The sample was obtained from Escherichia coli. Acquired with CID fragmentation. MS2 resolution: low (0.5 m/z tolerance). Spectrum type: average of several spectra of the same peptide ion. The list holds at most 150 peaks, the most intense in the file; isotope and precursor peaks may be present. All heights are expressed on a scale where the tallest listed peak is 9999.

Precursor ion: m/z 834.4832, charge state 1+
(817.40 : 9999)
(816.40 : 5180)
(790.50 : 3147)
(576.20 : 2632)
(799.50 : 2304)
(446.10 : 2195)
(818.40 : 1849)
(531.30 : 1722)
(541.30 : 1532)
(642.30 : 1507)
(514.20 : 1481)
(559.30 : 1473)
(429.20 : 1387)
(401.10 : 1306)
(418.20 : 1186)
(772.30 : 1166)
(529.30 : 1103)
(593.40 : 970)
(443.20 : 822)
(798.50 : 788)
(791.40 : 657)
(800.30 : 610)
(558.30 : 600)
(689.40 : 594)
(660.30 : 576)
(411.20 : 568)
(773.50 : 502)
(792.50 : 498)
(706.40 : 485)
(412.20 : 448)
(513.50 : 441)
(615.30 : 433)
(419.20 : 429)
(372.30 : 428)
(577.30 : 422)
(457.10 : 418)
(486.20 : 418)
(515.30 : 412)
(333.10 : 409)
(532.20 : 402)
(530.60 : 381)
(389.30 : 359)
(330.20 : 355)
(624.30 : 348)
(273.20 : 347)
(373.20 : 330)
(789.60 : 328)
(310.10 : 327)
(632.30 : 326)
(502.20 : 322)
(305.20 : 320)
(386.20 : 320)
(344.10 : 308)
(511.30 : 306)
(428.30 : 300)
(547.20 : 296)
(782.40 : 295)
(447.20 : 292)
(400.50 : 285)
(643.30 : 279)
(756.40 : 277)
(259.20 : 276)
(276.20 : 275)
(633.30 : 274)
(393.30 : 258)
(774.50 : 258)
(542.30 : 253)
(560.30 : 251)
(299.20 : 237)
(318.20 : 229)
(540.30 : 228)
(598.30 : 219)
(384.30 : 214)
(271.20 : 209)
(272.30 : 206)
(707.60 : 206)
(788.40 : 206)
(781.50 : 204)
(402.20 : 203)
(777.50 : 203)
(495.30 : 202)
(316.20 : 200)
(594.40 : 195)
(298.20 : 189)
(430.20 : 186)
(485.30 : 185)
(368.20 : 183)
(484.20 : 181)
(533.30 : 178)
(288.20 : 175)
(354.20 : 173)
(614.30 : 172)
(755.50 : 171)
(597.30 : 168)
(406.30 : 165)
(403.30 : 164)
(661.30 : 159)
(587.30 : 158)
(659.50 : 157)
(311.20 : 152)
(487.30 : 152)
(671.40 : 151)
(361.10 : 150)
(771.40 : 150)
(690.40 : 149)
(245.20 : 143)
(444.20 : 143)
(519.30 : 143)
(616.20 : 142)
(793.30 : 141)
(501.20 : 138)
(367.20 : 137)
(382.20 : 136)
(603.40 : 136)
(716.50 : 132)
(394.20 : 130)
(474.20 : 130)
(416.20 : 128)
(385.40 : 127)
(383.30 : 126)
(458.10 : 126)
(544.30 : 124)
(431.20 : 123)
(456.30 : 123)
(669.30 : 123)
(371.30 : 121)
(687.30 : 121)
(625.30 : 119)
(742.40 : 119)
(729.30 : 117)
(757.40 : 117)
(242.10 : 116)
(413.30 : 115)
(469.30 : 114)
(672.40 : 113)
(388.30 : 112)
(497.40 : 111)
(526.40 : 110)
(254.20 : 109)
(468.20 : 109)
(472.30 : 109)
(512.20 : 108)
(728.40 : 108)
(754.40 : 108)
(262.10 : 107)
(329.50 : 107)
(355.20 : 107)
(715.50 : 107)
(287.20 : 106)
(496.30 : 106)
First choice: QFAVTLR (55%); alternatively GAIFGLTR (30%); alternatively none of these (15%)
The evidence is split between these peptides.
Fragment ions (top candidate): y(5)+ at 559.30, b(4)+ at 446.10, y(5)-H2O+ at 541.30, b(5)-H2O+ at 529.30, b(6)-H2O+ at 642.30, a(4)+ at 418.20, parent-H2O+ at 816.40, parent-NH3+ at 817.40, b(4)+ iso1 at 447.20, y(5)-H2O+ iso1 at 542.30, y(5)+ iso1 at 560.30, b(6)-H2O+ iso1 at 643.30